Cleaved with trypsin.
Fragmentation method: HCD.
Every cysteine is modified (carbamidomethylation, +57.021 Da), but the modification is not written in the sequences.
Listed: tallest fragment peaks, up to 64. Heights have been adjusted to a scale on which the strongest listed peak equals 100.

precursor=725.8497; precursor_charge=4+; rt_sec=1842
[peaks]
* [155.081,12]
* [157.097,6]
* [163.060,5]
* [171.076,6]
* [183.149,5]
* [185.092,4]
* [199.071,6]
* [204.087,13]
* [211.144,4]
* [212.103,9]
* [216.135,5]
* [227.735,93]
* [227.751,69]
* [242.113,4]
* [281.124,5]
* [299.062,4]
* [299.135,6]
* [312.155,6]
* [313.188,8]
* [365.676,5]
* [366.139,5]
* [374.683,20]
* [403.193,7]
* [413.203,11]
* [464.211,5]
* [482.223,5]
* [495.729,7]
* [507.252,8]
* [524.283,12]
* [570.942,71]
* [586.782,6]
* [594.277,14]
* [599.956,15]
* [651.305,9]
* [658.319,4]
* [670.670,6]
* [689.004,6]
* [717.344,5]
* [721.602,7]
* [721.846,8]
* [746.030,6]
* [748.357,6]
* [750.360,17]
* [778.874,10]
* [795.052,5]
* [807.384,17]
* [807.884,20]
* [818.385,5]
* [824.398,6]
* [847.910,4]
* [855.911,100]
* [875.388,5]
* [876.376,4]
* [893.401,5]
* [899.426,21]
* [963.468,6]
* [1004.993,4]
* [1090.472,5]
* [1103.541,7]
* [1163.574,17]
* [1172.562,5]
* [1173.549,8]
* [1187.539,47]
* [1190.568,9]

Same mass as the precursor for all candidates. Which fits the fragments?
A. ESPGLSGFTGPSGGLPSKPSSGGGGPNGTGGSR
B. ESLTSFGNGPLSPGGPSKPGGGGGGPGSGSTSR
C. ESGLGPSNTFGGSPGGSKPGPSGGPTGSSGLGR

Answer: B

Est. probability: 99%
Fragment matches: y_5 = 507.252, y_7 = 651.305, y_8 = 748.357, y_8++ = 374.683, y_9++ = 403.193, y_15 = 1187.539, y_16++ = 658.319, y_18++ = 750.360, y_19++ = 778.874, y_20++ = 807.384, y_21++ = 855.911, y_21+++ = 570.942, y_22++ = 899.426, y_22+++ = 599.956, y_25+++ = 689.004, y_27+++ = 746.030, y_28+++ = 795.052, b_9 = 893.401, b_11 = 1103.541, b_12 = 1190.568, y_8-H2O++ = 365.676, b_2-H2O = 199.071, b_3-H2O = 312.155, b_4-H2O = 413.203, b_9-H2O = 875.388, b_9-NH3 = 876.376, b_12-H2O = 1172.562, b_12-NH3 = 1173.549, internal-GP = 155.081, internal-SP-CO = 157.097, internal-PL-CO = 183.149, internal-SP = 185.092, internal-PL = 211.144, internal-PGG = 212.103, internal-SK = 216.135, internal-SPG = 242.113, internal-SPGG = 299.135, internal-PSK = 313.188, internal-PGGPSK = 524.283, y_20++ M+1 = 807.884